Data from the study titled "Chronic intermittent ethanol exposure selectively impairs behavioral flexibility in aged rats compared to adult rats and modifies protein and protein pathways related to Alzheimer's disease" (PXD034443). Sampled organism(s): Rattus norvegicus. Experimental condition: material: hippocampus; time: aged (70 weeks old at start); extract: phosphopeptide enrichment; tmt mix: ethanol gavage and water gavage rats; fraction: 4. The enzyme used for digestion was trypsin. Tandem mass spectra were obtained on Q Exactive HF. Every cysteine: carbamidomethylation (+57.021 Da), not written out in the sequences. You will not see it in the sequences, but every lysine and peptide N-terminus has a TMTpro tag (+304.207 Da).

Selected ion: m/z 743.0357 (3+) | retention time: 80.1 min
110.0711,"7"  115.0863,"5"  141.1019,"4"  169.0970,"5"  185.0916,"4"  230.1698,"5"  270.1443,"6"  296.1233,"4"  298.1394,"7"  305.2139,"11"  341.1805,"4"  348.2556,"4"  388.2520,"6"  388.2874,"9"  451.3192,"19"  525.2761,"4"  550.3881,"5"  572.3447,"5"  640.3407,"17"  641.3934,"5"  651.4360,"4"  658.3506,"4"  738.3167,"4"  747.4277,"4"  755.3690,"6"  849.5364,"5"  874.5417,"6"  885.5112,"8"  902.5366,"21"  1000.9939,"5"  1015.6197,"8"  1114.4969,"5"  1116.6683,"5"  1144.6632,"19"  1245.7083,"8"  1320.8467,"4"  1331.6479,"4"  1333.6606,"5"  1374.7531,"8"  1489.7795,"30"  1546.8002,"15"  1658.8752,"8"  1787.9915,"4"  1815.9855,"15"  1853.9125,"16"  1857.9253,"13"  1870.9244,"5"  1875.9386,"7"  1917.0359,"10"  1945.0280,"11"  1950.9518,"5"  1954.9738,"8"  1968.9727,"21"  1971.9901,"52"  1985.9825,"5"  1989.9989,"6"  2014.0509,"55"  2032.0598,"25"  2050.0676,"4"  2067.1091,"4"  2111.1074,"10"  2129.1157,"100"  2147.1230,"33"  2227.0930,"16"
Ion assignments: {"y2-H3PO4": 185.09, "tag ion": 305.21, "b2-NH3": 572.34, "y6-H3PO4": 640.34, "y6": 738.32, "y7-H3PO4": 755.37, "a5": 874.54, "b5-NH3": 885.51, "b5": 902.54, "b6": 1015.62, "y10-H3PO4": 1114.50, "a7": 1116.67, "b7": 1144.66, "b8": 1245.71, "b9": 1374.75, "b10": 1489.78, "b11": 1546.80, "a13": 1787.99, "b13": 1815.99, "a14": 1917.04, "b14": 1945.03, "b15-H3PO4": 2014.05, "parent": 2227.09}
Likeliest peptide: RQLAELETEDGLRES[Phospho]P
Certainty: very high, 99%
Could also be: -
Chemical formula: C84[13C]7H153N24[15N]2O36P
Theoretical neutral mass: 2226.0854 Da
Intensity explained: 39%
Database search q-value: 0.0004
Source protein: Myotubularin-related protein 9 (Mtmr9, A6K6G4)
Species: Rattus norvegicus
Measured neutral mass: 2226.085 Da